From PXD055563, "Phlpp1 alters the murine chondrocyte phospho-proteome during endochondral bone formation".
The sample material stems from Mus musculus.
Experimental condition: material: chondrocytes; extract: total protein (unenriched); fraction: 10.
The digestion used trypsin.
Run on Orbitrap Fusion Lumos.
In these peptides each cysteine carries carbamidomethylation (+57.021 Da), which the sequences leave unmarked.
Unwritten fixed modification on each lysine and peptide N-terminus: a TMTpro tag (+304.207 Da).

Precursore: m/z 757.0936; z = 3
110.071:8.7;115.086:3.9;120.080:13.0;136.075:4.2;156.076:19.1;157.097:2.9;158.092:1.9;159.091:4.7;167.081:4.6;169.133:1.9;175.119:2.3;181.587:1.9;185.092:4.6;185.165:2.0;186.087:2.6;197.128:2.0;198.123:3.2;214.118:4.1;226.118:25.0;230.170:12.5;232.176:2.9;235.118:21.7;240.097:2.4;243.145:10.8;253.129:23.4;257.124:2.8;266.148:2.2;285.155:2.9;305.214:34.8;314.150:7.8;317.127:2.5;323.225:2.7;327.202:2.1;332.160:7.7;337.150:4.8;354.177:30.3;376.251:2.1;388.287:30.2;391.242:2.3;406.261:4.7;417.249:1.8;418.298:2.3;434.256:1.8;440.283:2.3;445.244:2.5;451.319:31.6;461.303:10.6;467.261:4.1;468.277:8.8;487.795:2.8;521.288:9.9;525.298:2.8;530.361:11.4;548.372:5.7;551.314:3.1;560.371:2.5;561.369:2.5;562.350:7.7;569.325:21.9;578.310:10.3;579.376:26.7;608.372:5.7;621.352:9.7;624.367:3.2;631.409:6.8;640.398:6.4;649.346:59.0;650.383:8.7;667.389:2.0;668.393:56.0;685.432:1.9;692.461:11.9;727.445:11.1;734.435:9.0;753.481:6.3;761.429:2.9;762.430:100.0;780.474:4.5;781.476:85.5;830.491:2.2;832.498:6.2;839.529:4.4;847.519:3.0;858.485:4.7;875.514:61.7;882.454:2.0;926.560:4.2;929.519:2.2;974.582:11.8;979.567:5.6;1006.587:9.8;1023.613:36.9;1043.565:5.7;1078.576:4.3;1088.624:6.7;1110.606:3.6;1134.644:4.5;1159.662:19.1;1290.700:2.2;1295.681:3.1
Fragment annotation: y1 156.076 | y2 253.129 | y3 685.432 | y4 832.498 | y5 979.567 | y6 1110.606 | y8 1295.681 | b1 406.261 | b2 521.288 | b3 578.310 | b4 649.346 | b5 762.430 | b6 875.514 | b7 974.582 | b8 1088.624 | b9 1159.662 | b10 1290.700 | y2-H2O 235.118 | a4 621.352 | a5 734.435 | a6 847.519 | int VNA 285.155 | int NAM 317.127 | int LVN 327.202 | int LLVN 440.283 | int FFK 727.445 | int MFFK 858.485 | H immonium 110.071 | F immonium 120.080 | cleaved tag 305.214
Best hit: TDGALLVNAMFFKPH
Match probability: 0.99
Modified residues: only the fixed ones; Molecular formula: C93[13C]14H167N21[15N]4O26S; Theoretical neutral mass: 2268.2586 Da; Precursor error: +0.2 ppm; Bond coverage: 14 of 14; Source protein: Serpin H1 (Serpinh1, P19324); Species: Mus musculus; Termini: one end was not made by the enzyme